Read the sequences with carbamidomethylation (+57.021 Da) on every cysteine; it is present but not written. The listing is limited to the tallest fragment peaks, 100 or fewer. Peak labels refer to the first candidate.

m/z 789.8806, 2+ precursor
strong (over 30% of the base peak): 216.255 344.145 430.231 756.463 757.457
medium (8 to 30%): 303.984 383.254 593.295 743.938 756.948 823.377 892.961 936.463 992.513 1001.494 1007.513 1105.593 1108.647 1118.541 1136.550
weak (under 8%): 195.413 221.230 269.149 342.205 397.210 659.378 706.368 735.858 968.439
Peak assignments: [(344.145, "b3"), (430.231, "y4"), (1136.550, "y10"), (823.377, "y7"), (593.295, "y5"), (1007.513, "y9"), (936.463, "y8"), (1118.541, "y10-H2O"), (342.205, "internal-LVE")]
Top hit: DDLVEALTEYPDAK
Chance of being right: 99%
Mods: none
Molecular formula: C69H107N15O27
Monoisotopic mass: 1577.7461 Da
Neutral mass: 1577.747 Da
Residues whose order the peaks leave open: D1-L3, T8-E9, P11-K14

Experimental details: The biological material was derived from Danio rerio. Experimental condition: material: photoreceptor outer segments (retina); genotype: wild type sibling; time: adult, 5 months; extract: sucrose gradient enriched outer segments. Cleavage enzyme: trypsin. Instrument: Q Exactive HF (fragmentation by HCD).